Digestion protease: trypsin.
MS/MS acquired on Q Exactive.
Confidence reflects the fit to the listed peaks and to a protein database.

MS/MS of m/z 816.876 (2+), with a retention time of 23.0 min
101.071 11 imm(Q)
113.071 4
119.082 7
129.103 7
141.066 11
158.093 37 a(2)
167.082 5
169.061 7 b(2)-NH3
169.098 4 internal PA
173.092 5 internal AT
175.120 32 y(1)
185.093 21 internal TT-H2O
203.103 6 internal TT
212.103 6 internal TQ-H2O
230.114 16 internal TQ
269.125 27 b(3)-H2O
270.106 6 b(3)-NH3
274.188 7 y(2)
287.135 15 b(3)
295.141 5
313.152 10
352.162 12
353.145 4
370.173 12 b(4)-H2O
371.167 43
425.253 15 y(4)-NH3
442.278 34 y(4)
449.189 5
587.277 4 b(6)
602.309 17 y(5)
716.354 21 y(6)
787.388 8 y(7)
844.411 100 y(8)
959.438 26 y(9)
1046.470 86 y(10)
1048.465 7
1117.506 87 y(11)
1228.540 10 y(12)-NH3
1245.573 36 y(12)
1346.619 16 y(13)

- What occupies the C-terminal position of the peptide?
  Arginine, i.e. R.

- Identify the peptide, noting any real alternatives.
  NATTQASDGANC[Carbamidomethyl]PAVR
Match confidence: very strong, 99%